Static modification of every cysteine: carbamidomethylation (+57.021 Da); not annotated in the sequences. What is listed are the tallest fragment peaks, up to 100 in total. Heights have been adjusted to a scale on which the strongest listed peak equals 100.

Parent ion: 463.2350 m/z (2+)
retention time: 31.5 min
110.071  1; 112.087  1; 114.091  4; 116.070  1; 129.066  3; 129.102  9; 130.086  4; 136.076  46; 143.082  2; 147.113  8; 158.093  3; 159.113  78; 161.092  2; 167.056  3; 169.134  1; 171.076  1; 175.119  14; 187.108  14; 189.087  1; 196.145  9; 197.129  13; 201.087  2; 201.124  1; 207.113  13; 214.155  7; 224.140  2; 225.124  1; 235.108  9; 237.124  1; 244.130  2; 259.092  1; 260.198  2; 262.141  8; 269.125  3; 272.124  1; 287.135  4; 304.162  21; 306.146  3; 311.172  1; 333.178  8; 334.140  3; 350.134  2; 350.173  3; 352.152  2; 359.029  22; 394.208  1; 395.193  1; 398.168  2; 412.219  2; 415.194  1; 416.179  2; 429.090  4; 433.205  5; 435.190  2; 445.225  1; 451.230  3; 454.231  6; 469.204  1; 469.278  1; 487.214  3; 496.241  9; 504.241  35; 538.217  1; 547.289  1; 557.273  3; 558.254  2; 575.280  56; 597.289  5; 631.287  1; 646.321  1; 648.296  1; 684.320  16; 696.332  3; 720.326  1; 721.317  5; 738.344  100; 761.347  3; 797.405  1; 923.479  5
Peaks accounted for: [(147.113, "y(1)"), (262.141, "y(2)"), (333.178, "y(3)"), (496.241, "y(4)"), (597.289, "y(5)"), (684.320, "y(6)"), (797.405, "y(7)"), (129.102, "y(1)-H2O"), (130.086, "y(1)-NH3"), (244.130, "y(2)-H2O"), (224.140, "b(2)-H2O"), (225.124, "b(2)-NH3"), (311.172, "b(3)-H2O"), (412.219, "b(4)-H2O"), (575.280, "b(5)-H2O"), (646.321, "b(6)-H2O"), (761.347, "b(7)-H2O"), (214.155, "a(2)"), (454.231, "prec-H2O++"), (334.140, "int(STY-H2O)"), (350.134, "int(YAD)"), (352.152, "int(STY)"), (136.076, "imm(Y)")]
What it could be:
1. QISTYADK | confident
Mods: none; Calculated mass: 924.4553 Da; Mass error: +0.2 ppm; Explained intensity: 32%; Backbone bonds with an ion: 7 of 7; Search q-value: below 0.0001; Measured neutral mass: 924.455 Da
Likely co-fragmented peptide: SVYAAEER (2+), giving y(1) 175.119, b(2) 187.108, y(2) 304.162, b(3) 350.173, y(3) 433.205, y(4) 504.241, y(6) 738.344

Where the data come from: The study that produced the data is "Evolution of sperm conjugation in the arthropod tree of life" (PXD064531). Sample conditions: organism: Cuerna striata; material: spermatostyles (pooled from several males); extract: SDS-PAGE gel slice, in-gel tryptic digest; fraction: gel slice 4. Cleavage enzyme: trypsin. Instrument = Orbitrap Fusion Lumos.